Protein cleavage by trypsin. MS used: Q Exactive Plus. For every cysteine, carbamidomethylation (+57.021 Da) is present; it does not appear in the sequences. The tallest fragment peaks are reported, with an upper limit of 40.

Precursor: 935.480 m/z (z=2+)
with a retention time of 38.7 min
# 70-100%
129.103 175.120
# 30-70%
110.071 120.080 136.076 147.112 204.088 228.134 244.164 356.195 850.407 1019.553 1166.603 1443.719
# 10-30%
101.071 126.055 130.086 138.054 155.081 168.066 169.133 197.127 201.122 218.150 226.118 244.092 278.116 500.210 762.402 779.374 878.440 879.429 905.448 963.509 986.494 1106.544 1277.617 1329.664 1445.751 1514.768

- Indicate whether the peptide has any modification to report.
  No reportable modification.

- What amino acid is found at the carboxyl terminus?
  Arginine (R)

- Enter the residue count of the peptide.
  It contains 17 residues.

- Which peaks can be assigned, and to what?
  {"175.12": "y1 +R", "762.40": "y7", "1019.55": "y10 +GSL", "1166.60": "y11 +F", "1329.66": "y12 +Y", "1443.72": "y13 +N", "1514.77": "y14 +A", "228.13": "b2 +VQ", "356.20": "b3 +Q", "201.12": "int SL", "278.12": "int NY", "101.07": "Imm-Q", "120.08": "Imm-F", "136.08": "Imm-Y"}

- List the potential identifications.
  VQQANYFGSLTQASSIR (99%)

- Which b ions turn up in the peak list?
  b2 and b3.